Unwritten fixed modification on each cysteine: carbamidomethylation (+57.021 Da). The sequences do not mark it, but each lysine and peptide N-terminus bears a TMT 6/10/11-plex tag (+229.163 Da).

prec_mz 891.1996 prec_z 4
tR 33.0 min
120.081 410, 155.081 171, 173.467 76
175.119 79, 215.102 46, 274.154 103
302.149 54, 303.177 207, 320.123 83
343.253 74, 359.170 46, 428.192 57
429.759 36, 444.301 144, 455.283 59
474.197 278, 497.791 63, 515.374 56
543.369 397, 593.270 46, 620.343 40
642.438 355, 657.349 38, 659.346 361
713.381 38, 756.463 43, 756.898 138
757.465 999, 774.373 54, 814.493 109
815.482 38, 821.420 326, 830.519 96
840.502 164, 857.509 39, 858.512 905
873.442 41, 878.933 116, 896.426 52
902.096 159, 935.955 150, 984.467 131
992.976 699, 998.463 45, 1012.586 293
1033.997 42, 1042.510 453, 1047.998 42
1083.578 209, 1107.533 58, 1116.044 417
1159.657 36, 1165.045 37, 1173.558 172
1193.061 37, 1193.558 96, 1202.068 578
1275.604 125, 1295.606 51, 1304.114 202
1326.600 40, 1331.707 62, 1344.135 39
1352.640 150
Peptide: LTVVDTPGFGDFVNNDESWRPIVDNIEQR, 0.99
Modified residues: only the fixed ones
Precursor error: -1.3 ppm
Source protein: Septin-like protein (CTHT_0032480, G0S572)
Taxon: Chaetomium thermophilum
What each peak is: 120.081: imm F, 155.081: internal PG, 175.119: y1, 215.102: internal VD, 302.149: internal PGF, 303.177: y2, 320.123: internal FGD, 343.253: b1, 359.170: internal PGFG, 444.301: b2, 474.197: internal PGFGD, 515.374: a3, 543.369: b3, 620.343: y10 2+, 642.438: b4, 659.346: y5, 713.381: y11 2+, 756.898: y12 2+, 757.465: b5, 774.373: y6, 821.420: y13 2+, 830.519: a6, 840.502: b6-H2O, 858.512: b6, 873.442: y7, 878.933: y14 2+, 902.096: y23 3+, 935.955: y15 2+, 984.467: y16-NH3 2+, 992.976: y16 2+, 1012.586: b8, 1033.997: y17-NH3 2+, 1042.510: y17 2+, 1083.578: y9, 1107.533: y18-NH3 2+, 1116.044: y18 2+, 1159.657: b9, 1165.045: y19-NH3 2+, 1173.558: y19 2+, 1193.061: y20-H2O 2+, 1193.558: y20-NH3 2+, 1202.068: y20 2+, 1275.604: y21 2+, 1295.606: y22-NH3 2+, 1304.114: y22 2+, 1331.707: b11, 1344.135: y23-NH3 2+, 1352.640: y23 2+

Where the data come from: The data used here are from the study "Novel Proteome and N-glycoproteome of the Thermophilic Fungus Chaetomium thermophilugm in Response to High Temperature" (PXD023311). The biological source of the sample is Thermochaetoides thermophila. Recorded for this sample: strain: CGMCC 3.17990; material: mycelium; medium: CCM medium; time: 3 days growth; temperature: 30, 50 and 55 °C mixed in one TMT set; fraction: 18. Enzyme: trypsin. These are HCD spectra acquired on Q Exactive Plus.